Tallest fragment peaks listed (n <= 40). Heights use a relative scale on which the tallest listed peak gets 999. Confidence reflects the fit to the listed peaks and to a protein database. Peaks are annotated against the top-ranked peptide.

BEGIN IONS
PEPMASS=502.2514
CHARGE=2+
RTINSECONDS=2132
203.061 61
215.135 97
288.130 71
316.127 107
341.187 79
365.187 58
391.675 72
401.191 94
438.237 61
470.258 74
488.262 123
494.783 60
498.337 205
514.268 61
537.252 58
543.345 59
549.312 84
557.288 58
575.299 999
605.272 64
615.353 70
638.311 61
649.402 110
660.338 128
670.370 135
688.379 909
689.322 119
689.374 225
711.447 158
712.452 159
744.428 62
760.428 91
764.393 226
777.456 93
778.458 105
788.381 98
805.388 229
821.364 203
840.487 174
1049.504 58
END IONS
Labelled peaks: 341.187: y3 +GHK; 488.262: y4 +F; 575.299: y5 +S; 688.379: y6 +I; 316.127: b2 +EW; 557.288: y5-18; 670.370: y6-18; 288.130: a2
Peptide call: EWISFGHK, uncertain; or EWLSFGHK, uncertain
The I/L forms fit the peaks equally well.
Precursor neutral mass: 1002.488 Da

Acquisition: Sampled organism(s): Homo sapiens. Sample details: material: esophagogastric junction tissue. The protease used was trypsin. Mass spectrometer: autoflex.